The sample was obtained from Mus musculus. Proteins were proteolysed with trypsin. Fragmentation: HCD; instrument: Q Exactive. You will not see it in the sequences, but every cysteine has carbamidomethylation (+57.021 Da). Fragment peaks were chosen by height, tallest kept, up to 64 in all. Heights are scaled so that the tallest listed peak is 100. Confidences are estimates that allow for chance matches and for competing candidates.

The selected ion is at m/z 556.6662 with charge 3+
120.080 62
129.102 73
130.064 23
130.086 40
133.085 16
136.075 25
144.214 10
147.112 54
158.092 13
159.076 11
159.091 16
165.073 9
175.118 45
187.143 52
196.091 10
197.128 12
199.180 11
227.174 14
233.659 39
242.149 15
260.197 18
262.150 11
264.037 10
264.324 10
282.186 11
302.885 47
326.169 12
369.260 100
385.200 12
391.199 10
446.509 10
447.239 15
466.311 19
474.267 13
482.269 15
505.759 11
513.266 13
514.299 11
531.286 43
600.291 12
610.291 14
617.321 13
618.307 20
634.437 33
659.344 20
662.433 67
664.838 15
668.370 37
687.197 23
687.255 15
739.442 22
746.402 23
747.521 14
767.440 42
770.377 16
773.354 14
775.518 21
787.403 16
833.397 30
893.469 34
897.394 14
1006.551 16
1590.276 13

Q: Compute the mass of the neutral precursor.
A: Applying (m/z − 1.00728) × 3 yields 1666.977 Da.

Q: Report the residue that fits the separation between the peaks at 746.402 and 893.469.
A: Here the gap is 147.067, a match for phenylalanine (F) with its residue mass of 147.068.

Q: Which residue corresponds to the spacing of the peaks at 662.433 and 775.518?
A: Spacing 113.085 -> leucine or isoleucine (L/I), residue mass 113.084.

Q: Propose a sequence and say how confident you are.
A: RVLPPVIFKDENLK
Match confidence: 0.99

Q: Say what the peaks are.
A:
- 120.080: b2-NH3++
- 129.102: y1-H2O
- 130.086: y1-NH3
- 147.112: y1
- 233.659: b4++
- 260.197: y2
- 282.186: b5++
- 369.260: b3
- 391.199: FKD internal
- 447.239: y7++
- 466.311: b4
- 600.291: y5-H2O
- 618.307: y5
- 634.437: a6
- 662.433: b6
- 746.402: y6
- 747.521: a7
- 775.518: b7
- 893.469: y7
- 1006.551: y8

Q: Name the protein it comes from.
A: Small ribosomal subunit protein mS22 (Mrps22, Q9CXW2), residues 202 to 215.

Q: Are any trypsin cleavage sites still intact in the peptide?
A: Yes, 2; the enzyme did not cut after R1 and K9.

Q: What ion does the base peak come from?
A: m/z 369.260: b3, the first 3 residues (RVL), charge 1+.